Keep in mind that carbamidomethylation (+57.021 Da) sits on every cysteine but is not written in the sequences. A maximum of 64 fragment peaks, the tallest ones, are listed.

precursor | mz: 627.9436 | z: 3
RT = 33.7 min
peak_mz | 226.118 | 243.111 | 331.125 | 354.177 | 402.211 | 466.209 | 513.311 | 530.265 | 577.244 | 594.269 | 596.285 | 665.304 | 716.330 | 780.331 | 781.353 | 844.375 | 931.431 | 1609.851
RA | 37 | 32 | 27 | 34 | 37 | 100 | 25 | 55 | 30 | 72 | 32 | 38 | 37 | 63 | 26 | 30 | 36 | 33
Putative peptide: GANPQQQYSQDAQGSM(ox)R (0.90)
Mods: oxidation on M16 | Intensity explained: 77% | Bond coverage: 6 of 16 | Termini: one end was not made by the enzyme | Residues whose order the peaks leave open: G1-N3, P4-Q6, Q7-Q10, G14-R17
Marked peaks: 466.209 y4, 594.269 y5, 665.304 y6, 780.331 y7, 243.111 b3, 596.285 b6, 402.211 y4-CH4SO, 577.244 y5-NH3, 716.330 y7-CH4SO, 931.431 y9-CH4SO, 226.118 int. PQ, 331.125 int. SQD, 354.177 int. PQQ

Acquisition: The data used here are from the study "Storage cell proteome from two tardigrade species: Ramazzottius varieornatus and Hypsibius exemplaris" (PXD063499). Organisms in this study: Ramazzottius varieornatus and Hypsibius exemplaris. Sample details: material: storage cells; treatment: starved 48 h. Proteins were digested with trypsin. Instrument and fragmentation method: Orbitrap Exploris 480, HCD.